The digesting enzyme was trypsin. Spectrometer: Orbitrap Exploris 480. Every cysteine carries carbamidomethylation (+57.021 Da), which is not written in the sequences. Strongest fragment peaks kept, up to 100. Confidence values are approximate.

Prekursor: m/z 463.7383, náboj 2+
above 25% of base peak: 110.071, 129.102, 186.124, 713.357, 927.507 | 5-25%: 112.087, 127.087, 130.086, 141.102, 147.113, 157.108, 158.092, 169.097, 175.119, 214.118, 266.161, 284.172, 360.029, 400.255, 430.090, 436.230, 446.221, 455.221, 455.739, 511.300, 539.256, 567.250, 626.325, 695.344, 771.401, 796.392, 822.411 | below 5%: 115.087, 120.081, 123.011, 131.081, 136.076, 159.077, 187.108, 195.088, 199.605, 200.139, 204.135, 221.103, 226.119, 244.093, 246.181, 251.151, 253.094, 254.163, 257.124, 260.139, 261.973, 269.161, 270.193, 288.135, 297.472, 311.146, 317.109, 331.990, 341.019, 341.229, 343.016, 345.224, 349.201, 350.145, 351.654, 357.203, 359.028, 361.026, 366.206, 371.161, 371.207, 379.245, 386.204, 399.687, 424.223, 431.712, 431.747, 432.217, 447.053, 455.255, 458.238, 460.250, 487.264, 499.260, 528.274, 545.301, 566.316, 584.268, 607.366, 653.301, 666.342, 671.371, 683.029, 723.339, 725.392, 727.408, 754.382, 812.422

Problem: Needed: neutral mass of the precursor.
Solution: (m/z − 1.00728) × 2 = 925.462 Da.

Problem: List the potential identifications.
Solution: NVSDNLHK [firm]

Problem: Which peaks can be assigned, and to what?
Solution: 713.357 -> y6; 186.124 -> a2; 129.102 -> y1-H2O; 110.071 -> H immonium; 284.172 -> y2; 147.113 -> y1; 130.086 -> y1-NH3; 695.344 -> y6-H2O; 626.325 -> y5; 214.118 -> b2; 455.221 -> precursor-NH3 2+; 266.161 -> y2-H2O; 511.300 -> y4; 317.109 -> int. SDN; 812.422 -> y7; 379.245 -> y3-H2O

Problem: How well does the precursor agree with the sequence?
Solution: Theory gives m/z 463.7381; the error is then +0.3 ppm.

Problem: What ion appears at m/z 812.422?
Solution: mz=812.422; ion=y7; description=the last 7 residues (VSDNLHK), charge 1+